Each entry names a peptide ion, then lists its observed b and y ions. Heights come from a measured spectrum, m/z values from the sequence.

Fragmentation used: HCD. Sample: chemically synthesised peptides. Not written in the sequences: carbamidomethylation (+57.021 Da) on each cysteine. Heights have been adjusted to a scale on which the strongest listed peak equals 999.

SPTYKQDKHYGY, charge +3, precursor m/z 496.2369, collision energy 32
182.081 Th, 325 (y1);
185.092 Th, 290 (b2);
239.103 Th, 267 (y2);
286.140 Th, 58 (b3);
334.164 Th, 58 (y5^2);
402.166 Th, 116 (y3);
519.754 Th, 267 (y8^2);
539.225 Th, 139 (y4);
543.272 Th, 35 (b9^2);
601.285 Th, 372 (y9^2);
624.804 Th, 58 (b10^2);
651.809 Th, 999 (y10^2);
653.315 Th, 58 (b11^2);
667.320 Th, 81 (y5);
700.336 Th, 244 (y11^2);
782.347 Th, 105 (y6);
820.384 Th, 23 (b7);
910.405 Th, 116 (y7);
1038.500 Th, 70 (y8)

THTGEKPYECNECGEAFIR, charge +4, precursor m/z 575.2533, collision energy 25
175.119 Th, 110 (y1);
218.139 Th, 40 (y3^2);
239.114 Th, 200 (b2);
253.658 Th, 60 (y4^2);
288.203 Th, 170 (y2);
327.664 Th, 30 (b6^2);
340.162 Th, 40 (b3);
346.690 Th, 10 (y6^2);
426.705 Th, 140 (y7^2);
435.271 Th, 500 (y3);
439.856 Th, 10 (b11^3);
457.722 Th, 50 (b8^2);
482.870 Th, 200 (b12^3);
491.227 Th, 10 (y8^2);
506.309 Th, 999 (y4);
522.243 Th, 150 (b9^2);
526.226 Th, 80 (b5);
548.248 Th, 30 (y9^2);
602.259 Th, 170 (b10^2);
635.351 Th, 270 (y5);
654.321 Th, 40 (b6);
659.280 Th, 410 (b11^2);
692.373 Th, 939 (y6);
723.801 Th, 639 (b12^2);
803.817 Th, 160 (b13^2);
832.327 Th, 200 (b14^2);
852.403 Th, 300 (y7);
896.849 Th, 150 (b15^2);
932.367 Th, 30 (b16^2);
1043.479 Th, 20 (b9);
1203.510 Th, 10 (b10)

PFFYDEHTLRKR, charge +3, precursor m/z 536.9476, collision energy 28
175.119 Th, 90 (y1);
245.128 Th, 200 (b2);
392.197 Th, 40 (b3);
405.756 Th, 60 (y6^2);
470.278 Th, 150 (y7^2);
527.791 Th, 100 (y8^2);
609.323 Th, 240 (y9^2);
670.287 Th, 10 (b5);
682.857 Th, 999 (y10^2);
717.862 Th, 20 (b11^2);
756.391 Th, 589 (y11^2)

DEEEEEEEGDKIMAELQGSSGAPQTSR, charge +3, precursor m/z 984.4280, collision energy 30
175.119 Th, 50 (y1);
245.077 Th, 210 (b2);
262.151 Th, 30 (y2);
294.659 Th, 80 (y5^2);
363.199 Th, 60 (y3);
374.119 Th, 140 (b3);
491.257 Th, 20 (y4);
503.162 Th, 100 (b4);
588.310 Th, 669 (y5);
632.205 Th, 90 (b5);
659.347 Th, 110 (y6);
660.242 Th, 30 (b11^2);
716.369 Th, 370 (y7);
761.247 Th, 60 (b6);
803.401 Th, 300 (y8);
882.344 Th, 20 (b15^2);
890.290 Th, 30 (b7);
890.433 Th, 270 (y9);
947.454 Th, 999 (y10);
1019.332 Th, 60 (b8);
1075.513 Th, 390 (y11);
1160.540 Th, 60 (y22^2);
1188.597 Th, 100 (y12);
1191.381 Th, 50 (b10);
1225.061 Th, 20 (y23^2);
1317.639 Th, 60 (y13);
1319.476 Th, 30 (b11);
1388.676 Th, 70 (y14);
1432.560 Th, 110 (b12);
1519.717 Th, 50 (y15)

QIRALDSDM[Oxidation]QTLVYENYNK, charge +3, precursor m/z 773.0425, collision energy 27
147.113 Th, 55 (y1);
261.156 Th, 55 (y2);
523.750 Th, 111 (b9^2);
538.262 Th, 166 (y4);
582.372 Th, 55 (b5);
587.780 Th, 111 (b10^2);
638.304 Th, 500 (b11^2);
667.305 Th, 278 (y5);
694.846 Th, 222 (b12^2);
697.399 Th, 166 (b6);
744.380 Th, 55 (b13^2);
830.368 Th, 999 (y6);
899.458 Th, 222 (b8);
929.436 Th, 833 (y7);
1042.520 Th, 444 (y8);
1046.494 Th, 166 (b9);
1143.568 Th, 222 (y9)

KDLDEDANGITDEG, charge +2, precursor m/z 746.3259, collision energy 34
205.082 Th, 468 (y2);
244.129 Th, 213 (b2);
320.109 Th, 319 (y3);
357.213 Th, 255 (b3);
394.177 Th, 42 (b7^2);
421.157 Th, 340 (y4);
451.199 Th, 128 (b8^2);
472.240 Th, 383 (b4);
479.709 Th, 383 (b9^2);
534.241 Th, 21 (y5);
586.775 Th, 170 (b11^2);
591.262 Th, 21 (y6);
601.283 Th, 276 (b5);
705.305 Th, 21 (y7);
716.310 Th, 446 (b6);
787.347 Th, 340 (b7);
901.390 Th, 234 (b8);
958.411 Th, 999 (b9);
1071.495 Th, 425 (b10);
1172.543 Th, 85 (b11);
1287.570 Th, 128 (b12)

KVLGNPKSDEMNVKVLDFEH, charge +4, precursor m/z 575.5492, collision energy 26
156.077 Th, 999 (y1);
228.171 Th, 100 (b2);
285.119 Th, 50 (y2);
341.255 Th, 50 (b3);
369.237 Th, 50 (b7^2);
432.188 Th, 175 (y3);
444.235 Th, 125 (y7^2);
493.769 Th, 25 (y8^2);
512.319 Th, 75 (b5);
534.788 Th, 75 (b10^2);
547.215 Th, 150 (y4);
547.299 Th, 100 (b15^3);
550.790 Th, 50 (y9^2);
584.994 Th, 25 (b16^3);
596.626 Th, 150 (y15^3);
600.308 Th, 50 (b11^2);
609.372 Th, 50 (b6);
616.311 Th, 100 (y10^2);
623.336 Th, 125 (b17^3);
653.647 Th, 125 (y17^3);
657.330 Th, 175 (b12^2);
660.299 Th, 250 (y5);
672.359 Th, 50 (b18^3);
680.832 Th, 75 (y11^2);
691.342 Th, 899 (y18^3);
706.864 Th, 175 (b13^2);
715.373 Th, 125 (b19^3);
724.365 Th, 774 (y19^3);
738.345 Th, 50 (y12^2);
759.367 Th, 300 (y6);
770.911 Th, 75 (b14^2);
781.861 Th, 350 (y13^2);
887.462 Th, 125 (y7);
894.435 Th, 75 (y15^2)

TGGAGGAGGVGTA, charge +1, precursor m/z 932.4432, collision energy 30
159.076 Th, 91 (b2);
191.103 Th, 91 (y2);
248.124 Th, 106 (y3);
287.135 Th, 182 (b4);
344.156 Th, 166 (b5);
347.193 Th, 76 (y4);
401.178 Th, 197 (b6);
404.214 Th, 106 (y5);
461.235 Th, 288 (y6);
472.215 Th, 500 (b7);
532.273 Th, 151 (y7);
586.258 Th, 469 (b9);
589.294 Th, 136 (y8);
646.315 Th, 318 (y9);
685.326 Th, 999 (b10);
717.353 Th, 136 (y10);
742.348 Th, 136 (b11);
774.374 Th, 136 (y11);
843.396 Th, 212 (b12)

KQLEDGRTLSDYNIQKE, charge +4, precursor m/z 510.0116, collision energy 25
148.060 Th, 80 (y1);
257.161 Th, 20 (b2);
259.153 Th, 50 (y4^2);
276.155 Th, 120 (y2);
316.174 Th, 30 (y5^2);
370.245 Th, 20 (b3);
397.706 Th, 20 (y6^2);
404.214 Th, 190 (y3);
464.746 Th, 30 (b8^2);
499.287 Th, 20 (b4);
517.298 Th, 160 (y4);
521.288 Th, 110 (b9^2);
545.278 Th, 10 (b14^3);
564.804 Th, 90 (b10^2);
614.314 Th, 140 (b5);
622.318 Th, 999 (b11^2);
631.341 Th, 140 (y5);
703.849 Th, 280 (b12^2);
760.871 Th, 320 (b13^2);
817.413 Th, 30 (b14^2)